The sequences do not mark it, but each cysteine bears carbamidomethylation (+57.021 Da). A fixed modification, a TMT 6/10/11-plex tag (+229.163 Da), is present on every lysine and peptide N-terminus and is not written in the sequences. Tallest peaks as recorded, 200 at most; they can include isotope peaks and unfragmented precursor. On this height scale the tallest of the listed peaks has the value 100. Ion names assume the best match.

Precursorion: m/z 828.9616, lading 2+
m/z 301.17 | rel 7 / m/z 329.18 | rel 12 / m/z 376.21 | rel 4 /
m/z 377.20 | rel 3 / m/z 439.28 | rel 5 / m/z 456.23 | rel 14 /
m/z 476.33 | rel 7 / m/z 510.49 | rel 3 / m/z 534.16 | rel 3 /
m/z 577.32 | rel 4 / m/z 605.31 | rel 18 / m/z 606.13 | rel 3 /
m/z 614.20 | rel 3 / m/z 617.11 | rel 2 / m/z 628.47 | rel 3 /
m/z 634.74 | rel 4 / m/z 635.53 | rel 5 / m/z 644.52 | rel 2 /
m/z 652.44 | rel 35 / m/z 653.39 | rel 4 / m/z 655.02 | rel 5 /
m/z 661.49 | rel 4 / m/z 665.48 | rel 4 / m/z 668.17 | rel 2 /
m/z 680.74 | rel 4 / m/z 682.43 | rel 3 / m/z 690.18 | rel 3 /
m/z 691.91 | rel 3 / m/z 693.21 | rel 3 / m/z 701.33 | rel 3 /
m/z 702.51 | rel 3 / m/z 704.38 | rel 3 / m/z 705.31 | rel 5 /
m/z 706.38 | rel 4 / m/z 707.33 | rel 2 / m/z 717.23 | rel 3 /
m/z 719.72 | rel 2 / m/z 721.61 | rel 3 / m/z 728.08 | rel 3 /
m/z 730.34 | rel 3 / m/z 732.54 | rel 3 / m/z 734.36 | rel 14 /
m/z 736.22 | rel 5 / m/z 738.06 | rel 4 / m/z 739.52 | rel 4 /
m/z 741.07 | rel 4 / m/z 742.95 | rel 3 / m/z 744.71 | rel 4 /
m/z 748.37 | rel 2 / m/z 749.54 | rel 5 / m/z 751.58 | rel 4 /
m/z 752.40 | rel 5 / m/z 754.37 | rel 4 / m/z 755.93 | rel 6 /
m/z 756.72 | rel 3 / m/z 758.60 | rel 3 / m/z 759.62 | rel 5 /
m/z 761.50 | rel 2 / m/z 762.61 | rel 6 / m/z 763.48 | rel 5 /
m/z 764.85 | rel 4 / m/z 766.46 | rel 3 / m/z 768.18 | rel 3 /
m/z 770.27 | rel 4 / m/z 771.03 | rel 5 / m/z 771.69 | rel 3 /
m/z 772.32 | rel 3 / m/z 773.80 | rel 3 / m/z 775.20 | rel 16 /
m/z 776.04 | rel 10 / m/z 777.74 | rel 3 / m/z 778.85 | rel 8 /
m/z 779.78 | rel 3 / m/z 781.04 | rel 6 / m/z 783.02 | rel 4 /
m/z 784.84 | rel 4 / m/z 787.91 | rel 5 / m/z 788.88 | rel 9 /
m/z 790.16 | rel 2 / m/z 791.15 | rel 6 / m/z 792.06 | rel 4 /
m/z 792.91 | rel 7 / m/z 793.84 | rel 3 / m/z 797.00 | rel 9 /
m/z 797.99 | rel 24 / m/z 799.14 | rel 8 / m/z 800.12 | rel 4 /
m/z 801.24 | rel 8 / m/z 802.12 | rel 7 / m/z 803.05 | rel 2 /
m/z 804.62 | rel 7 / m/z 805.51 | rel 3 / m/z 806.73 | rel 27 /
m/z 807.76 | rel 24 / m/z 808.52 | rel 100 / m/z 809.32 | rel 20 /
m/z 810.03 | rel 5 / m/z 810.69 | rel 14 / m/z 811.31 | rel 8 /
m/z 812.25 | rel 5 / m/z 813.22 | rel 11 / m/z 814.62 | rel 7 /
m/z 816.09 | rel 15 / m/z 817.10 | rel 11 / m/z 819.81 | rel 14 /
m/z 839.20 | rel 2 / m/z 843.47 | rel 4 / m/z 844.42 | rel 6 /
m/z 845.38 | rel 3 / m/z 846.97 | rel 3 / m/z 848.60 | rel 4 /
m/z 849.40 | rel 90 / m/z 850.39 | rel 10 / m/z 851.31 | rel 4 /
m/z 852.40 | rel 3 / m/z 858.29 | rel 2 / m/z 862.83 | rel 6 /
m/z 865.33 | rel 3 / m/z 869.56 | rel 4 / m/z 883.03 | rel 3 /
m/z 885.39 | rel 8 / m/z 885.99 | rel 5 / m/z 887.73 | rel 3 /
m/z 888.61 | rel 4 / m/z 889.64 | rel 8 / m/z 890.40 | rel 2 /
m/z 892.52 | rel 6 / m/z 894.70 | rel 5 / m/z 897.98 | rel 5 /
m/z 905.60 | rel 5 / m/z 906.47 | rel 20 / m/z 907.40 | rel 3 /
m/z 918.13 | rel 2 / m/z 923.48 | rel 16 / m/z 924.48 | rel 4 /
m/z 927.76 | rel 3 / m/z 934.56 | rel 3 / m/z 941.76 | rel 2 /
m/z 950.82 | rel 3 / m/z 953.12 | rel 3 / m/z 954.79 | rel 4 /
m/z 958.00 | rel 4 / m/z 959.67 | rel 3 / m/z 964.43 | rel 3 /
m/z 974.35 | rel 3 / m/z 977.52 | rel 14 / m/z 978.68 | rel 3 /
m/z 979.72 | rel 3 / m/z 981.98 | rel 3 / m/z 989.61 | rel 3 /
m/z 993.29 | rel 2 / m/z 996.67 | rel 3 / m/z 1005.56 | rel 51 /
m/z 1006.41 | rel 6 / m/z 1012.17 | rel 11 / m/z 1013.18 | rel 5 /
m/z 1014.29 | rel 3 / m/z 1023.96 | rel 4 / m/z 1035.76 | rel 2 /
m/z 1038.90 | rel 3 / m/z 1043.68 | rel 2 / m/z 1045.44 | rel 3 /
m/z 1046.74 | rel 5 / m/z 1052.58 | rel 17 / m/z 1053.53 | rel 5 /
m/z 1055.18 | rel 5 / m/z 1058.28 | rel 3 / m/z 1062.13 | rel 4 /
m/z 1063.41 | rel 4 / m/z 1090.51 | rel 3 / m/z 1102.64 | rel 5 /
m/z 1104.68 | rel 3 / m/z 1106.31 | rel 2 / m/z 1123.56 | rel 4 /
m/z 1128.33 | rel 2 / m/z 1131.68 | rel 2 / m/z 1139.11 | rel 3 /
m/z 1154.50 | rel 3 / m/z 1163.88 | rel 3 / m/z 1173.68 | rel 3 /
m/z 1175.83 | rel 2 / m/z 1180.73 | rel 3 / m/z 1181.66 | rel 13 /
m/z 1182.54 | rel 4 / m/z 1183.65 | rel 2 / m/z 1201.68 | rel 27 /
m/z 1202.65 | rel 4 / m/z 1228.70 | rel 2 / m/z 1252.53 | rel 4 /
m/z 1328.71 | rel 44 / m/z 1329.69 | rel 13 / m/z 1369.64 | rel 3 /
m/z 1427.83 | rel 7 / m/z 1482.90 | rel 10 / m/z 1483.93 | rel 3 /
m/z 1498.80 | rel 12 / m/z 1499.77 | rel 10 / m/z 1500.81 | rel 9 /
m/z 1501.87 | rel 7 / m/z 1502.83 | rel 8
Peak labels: 456.23 y4+, 652.44 y6+, 751.58 y7+, 808.52 y8+, 923.48 y9+, 1052.58 y10+, 1181.66 y11+, 1328.71 y12+, 329.18 b1+, 476.33 b2+, 605.31 b3+, 734.36 b4+, 849.40 b5+, 906.47 b6+, 1005.56 b7+, 1102.64 b8+, 1201.68 b9+, 1369.64 b11+, 1482.90 b12+, 439.28 y4-NH3+, 577.32 a3+, 977.52 a7+, 819.81 parent-H2O++, 606.13 b3+ iso1, 653.39 y6+ iso1, 809.32 y8+ iso1, 850.39 b5+ iso1, 907.40 b6+ iso1, 924.48 y9+ iso1, 1006.41 b7+ iso1, 1053.53 y10+ iso1, 1182.54 y11+ iso1, 1202.65 b9+ iso1, 1329.69 y12+ iso1, 1483.93 b12+ iso1
Top candidate: VFEEDGVPVPALR
Match probability: 0.99
Modified residues: only the fixed ones
Chemical formula: C73[13C]4H122N17[15N]O22
Calculated monoisotopic mass: 1655.9086 Da
Taxon: Mus musculus
Precursor neutral mass: 1655.909 Da

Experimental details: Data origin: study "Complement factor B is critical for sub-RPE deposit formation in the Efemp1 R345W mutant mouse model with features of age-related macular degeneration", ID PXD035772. The origin of the sample is Mus musculus. Proteins were cut into peptides with trypsin. Acquisition: CID on Orbitrap Fusion Lumos. Fragment masses are of low resolution, good to about 0.5 m/z.